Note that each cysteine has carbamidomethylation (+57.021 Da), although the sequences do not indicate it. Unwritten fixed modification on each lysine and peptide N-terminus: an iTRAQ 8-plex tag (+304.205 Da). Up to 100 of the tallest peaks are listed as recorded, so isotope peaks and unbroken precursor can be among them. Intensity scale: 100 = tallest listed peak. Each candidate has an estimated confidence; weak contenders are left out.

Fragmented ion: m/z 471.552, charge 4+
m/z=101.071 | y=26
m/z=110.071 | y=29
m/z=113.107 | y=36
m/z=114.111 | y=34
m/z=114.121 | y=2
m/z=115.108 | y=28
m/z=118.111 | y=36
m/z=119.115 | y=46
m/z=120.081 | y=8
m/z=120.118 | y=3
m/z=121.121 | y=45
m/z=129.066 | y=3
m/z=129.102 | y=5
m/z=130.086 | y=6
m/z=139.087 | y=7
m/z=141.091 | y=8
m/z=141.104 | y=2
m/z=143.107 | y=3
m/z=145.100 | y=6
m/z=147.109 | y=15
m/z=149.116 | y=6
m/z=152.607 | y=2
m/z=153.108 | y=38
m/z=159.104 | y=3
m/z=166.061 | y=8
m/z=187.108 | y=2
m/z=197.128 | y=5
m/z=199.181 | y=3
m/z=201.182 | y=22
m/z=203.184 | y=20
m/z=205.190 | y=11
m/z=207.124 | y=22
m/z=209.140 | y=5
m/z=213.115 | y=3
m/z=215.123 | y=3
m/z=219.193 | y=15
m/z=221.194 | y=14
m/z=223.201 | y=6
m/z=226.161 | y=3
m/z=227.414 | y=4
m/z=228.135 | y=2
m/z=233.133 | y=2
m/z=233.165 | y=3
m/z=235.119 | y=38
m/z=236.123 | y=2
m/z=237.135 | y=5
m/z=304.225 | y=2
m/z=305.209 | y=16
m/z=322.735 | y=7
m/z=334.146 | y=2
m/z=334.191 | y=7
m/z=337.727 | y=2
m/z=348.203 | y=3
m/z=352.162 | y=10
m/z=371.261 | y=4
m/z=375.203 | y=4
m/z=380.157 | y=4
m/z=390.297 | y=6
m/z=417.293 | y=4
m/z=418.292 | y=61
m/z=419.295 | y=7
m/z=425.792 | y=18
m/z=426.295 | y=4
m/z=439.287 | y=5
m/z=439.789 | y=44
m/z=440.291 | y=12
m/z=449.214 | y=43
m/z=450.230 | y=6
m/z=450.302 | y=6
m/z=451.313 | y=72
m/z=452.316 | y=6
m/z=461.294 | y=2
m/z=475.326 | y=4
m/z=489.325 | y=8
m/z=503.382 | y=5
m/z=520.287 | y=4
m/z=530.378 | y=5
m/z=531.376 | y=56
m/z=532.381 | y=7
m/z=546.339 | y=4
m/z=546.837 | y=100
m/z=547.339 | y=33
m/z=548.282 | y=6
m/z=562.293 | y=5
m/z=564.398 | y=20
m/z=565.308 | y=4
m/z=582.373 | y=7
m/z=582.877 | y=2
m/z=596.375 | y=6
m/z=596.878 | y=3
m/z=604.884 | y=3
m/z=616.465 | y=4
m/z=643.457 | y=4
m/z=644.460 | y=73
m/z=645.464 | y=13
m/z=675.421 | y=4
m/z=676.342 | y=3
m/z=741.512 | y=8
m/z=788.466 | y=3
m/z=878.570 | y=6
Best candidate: LILPHVDVQLK
Match probability: 99%
Modified residues: only the fixed ones
Elemental formula: C74[13C]14H151N21[15N]2O21
Calculated monoisotopic mass: 1882.1865 Da
Intensity explained: 73%
Backbone bonds with an ion: 10 of 10
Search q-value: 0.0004
Protein: Isocitrate dehydrogenase [NADP] (IDH2, A0A452DQC8)
Species: Capra hircus
Observed mass: 1882.179 Da
Stretches of unproven order: none
Interpreted peaks:
101.071: imm. Q
110.071: imm. H
113.107: reporter
114.111: reporter
114.121: reporter
115.108: reporter
118.111: reporter
119.115: reporter
120.118: reporter
121.121: reporter
207.124: internal PH-28
209.140: internal HV-28
226.161: y1^2
228.135: internal VQ
235.119: internal PH
236.123: internal PH+i
237.135: internal HV
305.209: tag ion
348.203: internal LPH
352.162: internal HVD
390.297: a1
418.292: b1
419.295: b1+i
439.789: b5^2
440.291: b5^2+i
449.214: internal PHVD
451.313: y1
452.316: y1+i
489.325: b6^2
503.382: a2
531.376: b2
532.381: b2+i
546.837: b7^2
547.339: b7^2+i
548.282: internal PHVDV
564.398: y2
596.375: b8^2
596.878: b8^2+i
616.465: a3
644.460: b3
645.464: b3+i
741.512: b4
878.570: b5

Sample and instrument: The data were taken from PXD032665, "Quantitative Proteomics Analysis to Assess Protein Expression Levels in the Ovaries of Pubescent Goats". Sample organism: Capra hircus. Enzyme used for proteolysis: trypsin. MS used: Q Exactive HF.